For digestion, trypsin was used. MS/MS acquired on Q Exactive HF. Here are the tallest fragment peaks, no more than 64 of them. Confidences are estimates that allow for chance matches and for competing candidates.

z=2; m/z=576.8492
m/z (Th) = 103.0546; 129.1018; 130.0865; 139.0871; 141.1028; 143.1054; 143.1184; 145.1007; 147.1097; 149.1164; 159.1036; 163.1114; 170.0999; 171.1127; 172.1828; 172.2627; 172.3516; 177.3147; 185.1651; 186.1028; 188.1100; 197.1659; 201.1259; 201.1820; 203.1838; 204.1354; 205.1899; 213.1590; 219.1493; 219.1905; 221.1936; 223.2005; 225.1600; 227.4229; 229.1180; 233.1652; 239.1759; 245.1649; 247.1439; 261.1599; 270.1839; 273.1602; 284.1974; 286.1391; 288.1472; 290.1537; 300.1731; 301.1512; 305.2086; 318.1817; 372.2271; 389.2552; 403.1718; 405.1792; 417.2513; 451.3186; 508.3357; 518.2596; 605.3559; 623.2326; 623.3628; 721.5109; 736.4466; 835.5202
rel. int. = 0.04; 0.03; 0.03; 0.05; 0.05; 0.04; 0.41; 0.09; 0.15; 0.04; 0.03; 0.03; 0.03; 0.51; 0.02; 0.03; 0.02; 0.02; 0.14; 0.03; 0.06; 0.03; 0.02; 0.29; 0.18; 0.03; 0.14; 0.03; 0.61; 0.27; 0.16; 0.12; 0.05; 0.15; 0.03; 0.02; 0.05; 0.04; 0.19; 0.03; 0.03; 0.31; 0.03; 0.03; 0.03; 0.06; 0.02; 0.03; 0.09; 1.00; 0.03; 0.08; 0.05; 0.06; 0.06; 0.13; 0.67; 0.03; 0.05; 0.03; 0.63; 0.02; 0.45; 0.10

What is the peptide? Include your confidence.
GLFVIDGK(itraq8)
Assignment confidence: 0.99
Close rivals: none

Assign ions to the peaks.
y1 (451.3186), y2 (508.3357), y3 (623.3628), y4 (736.4466), y5 (835.5202), b2 (171.1127), b3 (318.1817), b4 (417.2513), y3-H2O (605.3559), b3-H2O (300.1731), a2 (143.1184), a4 (389.2552), int(VI-CO) (185.1651), int(VI) (213.1590), int(FV-CO) (219.1493), int(ID) (229.1180), int(LF-CO) (233.1652), int(FV) (247.1439), int(LF) (261.1599), int(IDG) (286.1391)

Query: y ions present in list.
y1, y2, y3, y4 and y5.

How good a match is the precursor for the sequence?
Using the theoretical m/z of 576.8501, one obtains an error of -1.6 ppm.

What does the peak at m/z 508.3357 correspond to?
m/z: 508.3357 | Ion: y2 | Description: the last 2 residues (GK), charge 1+

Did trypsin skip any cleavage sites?
It has none.